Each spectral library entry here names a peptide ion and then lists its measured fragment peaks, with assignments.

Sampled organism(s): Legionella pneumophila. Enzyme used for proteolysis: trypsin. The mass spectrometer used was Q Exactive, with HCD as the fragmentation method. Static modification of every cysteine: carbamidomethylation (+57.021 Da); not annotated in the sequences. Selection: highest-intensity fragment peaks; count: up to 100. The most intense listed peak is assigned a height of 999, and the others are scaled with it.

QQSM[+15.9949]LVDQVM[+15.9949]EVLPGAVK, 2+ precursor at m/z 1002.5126
101.072	57	a1
110.072	27	?
120.081	49	?
129.066	29	int. GA
129.103	55	y1-18
130.087	26	y1-17
136.076	70	?
146.093	61	?
147.113	61	y1
155.082	38	int. PG
159.092	30	?
166.087	31	?
182.082	33	?
183.150	27	?
185.165	20	int. LV-28
187.144	21	?
201.124	34	int. EV-28
213.160	32	int. LV
226.119	90	int. PGA
228.135	27	int. QV
229.119	27	int. EV
229.155	84	y2-17
235.075	38	int. SM[+15.9949]
239.114	50	b2-18
240.098	80	b2-17
242.150	24	?
246.182	53	y2
257.125	106	b2
263.139	47	?
277.086	21	int. M[+15.9949]E
279.134	25	?
297.193	66	?
302.150	43	?
302.358	38	?
302.369	45	?
309.120	33	?
317.219	26	y3
325.188	120	int. PGAV
327.130	55	b3-17
339.204	22	int. LPGA
344.157	35	b3
348.159	48	int. SM[+15.9949]L
353.182	20	?
359.135	40	?
364.162	25	?
374.240	29	y4
376.153	25	int. VM[+15.9949]E
382.172	24	?
438.272	26	?
453.284	25	?
456.156	132	?
471.294	999	y5
473.183	31	b4-18
474.166	295	b4-17
491.194	22	b4
493.241	38	?
511.253	24	?
522.199	24	?
523.253	21	?
559.255	72	?
566.365	20	?
569.238	22	?
584.378	252	y6
586.267	33	b5-18
587.250	147	b5-17
604.277	42	b5
619.242	23	?
622.322	21	?
641.362	28	?
658.324	26	?
683.447	56	y7
685.335	45	b6-18
686.319	107	b6-17
703.347	28	b6
718.308	36	?
800.360	28	b7-18
800.395	118	?
812.490	52	y8
831.394	20	?
895.526	61	y9-64
929.513	28	?
959.525	109	y9
961.508	132	?
993.508	118	precursor-18^2+
994.596	34	y10-64
1027.487	24	b9-18
1028.473	62	b9-17
1058.594	59	y10
1122.654	29	y11-64
1169.627	23	y11-17
1186.654	56	y11
1237.681	96	y12-64
1301.679	208	y12
1336.751	37	y13-64
1400.749	85	y13
1451.723	31	?
1513.832	27	y14
1515.718	37	b13-18
1683.900	26	y16-64
1747.897	24	y16
Conf.: confident, 99%

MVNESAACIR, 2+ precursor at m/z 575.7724
102.055	15	immonium E
102.268	29	?
102.270	10	?
104.053	223	immonium M
120.081	10	?
129.102	23	?
155.118	15	?
158.100	246	?
166.086	57	?
175.119	93	y1
183.113	14	?
185.056	10	?
185.165	44	?
197.092	10	?
199.071	20	?
203.121	999	a2
212.436	77	?
212.446	11	?
212.451	12	?
212.455	10	?
213.160	10	?
214.119	49	int. VN
216.098	82	int. NE-28
226.082	74	int. NE-18
230.084	10	?
231.116	288	b2
234.124	12	?
244.093	142	int. NE
247.111	31	?
288.203	41	y2
302.358	27	?
302.369	28	?
304.161	15	?
313.114	27	int. NES-18
331.125	30	int. NES
343.161	29	int. VNE
345.159	113	b3
371.156	14	?
384.151	18	?
408.687	11	?
431.208	24	y3-17
442.705	26	?
446.207	16	a4
448.234	83	y3
451.711	10	y8-18^2+
452.203	11	y8-17^2+
474.201	25	b4
502.244	14	y4-17
519.271	220	y4
590.308	289	y5
658.279	15	?
659.329	13	y6-18
677.340	589	y6
729.317	17	?
773.306	11	?
788.373	31	y7-18
806.383	267	y7
816.368	31	?
842.400	31	?
886.388	15	?
902.416	37	y8-18
903.398	102	y8-17
913.386	11	?
920.426	926	y8
931.393	26	?
937.358	11	?
1002.468	32	y9-17
1019.494	81	y9
1029.479	11	?
1030.462	40	?
Conf.: confident, 99%

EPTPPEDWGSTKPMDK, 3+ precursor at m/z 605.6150
101.071	41	?
102.055	99	a1
104.053	48	immonium M
110.072	66	?
115.087	52	?
120.081	40	?
127.087	55	?
129.102	352	y1-18
130.065	59	?
130.086	114	y1-17
131.118	48	?
136.076	144	?
147.113	221	y1
150.058	43	?
153.102	82	?
155.081	48	?
156.077	52	?
157.134	49	?
159.076	44	?
159.092	99	immonium W
166.053	42	?
171.113	272	?
181.097	301	?
185.128	50	?
191.081	63	?
195.113	44	int. PP
199.108	274	a2
199.180	116	?
201.123	54	?
202.082	40	?
209.092	328	b2-18
212.103	71	?
213.704	45	?
215.139	48	?
221.095	71	?
225.123	39	?
227.102	128	b2
227.175	137	?
230.113	46	?
241.118	57	?
242.150	114	?
246.127	93	?
262.140	117	y2
274.122	94	?
278.113	52	?
279.134	76	?
282.145	60	?
296.197	39	?
298.212	80	?
302.363	51	?
310.139	164	b3-18
324.155	59	int. PPE
325.187	47	?
333.177	65	?
342.129	155	int. PED
343.197	46	?
344.127	57	int. PMD
361.154	102	?
361.187	64	?
363.166	48	?
367.233	64	?
379.164	70	?
385.244	43	?
391.233	53	?
438.271	47	?
439.182	217	int. PPED
464.215	89	?
466.740	44	?
472.222	59	y4-18
490.233	497	y4
496.566	704	y13^3+
500.214	42	?
525.258	101	y9^2+
577.371	73	?
582.771	77	y10^2+
587.355	102	?
618.326	48	y5
647.292	78	y11^2+
671.293	143	?
677.808	48	?
680.298	70	?
686.814	95	y12-18^2+
695.819	768	y12^2+
719.376	52	y6
735.340	101	y13-18^2+
744.345	999	y13^2+
778.374	40	?
779.375	63	?
794.870	62	y14^2+
795.371	67	y14^2+ iso1
806.407	62	y7
857.356	53	?
863.429	185	y8
870.363	40	?
901.405	61	?
970.442	86	?
998.458	132	?
1049.509	108	y9
1164.535	85	y10
1390.631	63	y12
Conf.: confident, 99%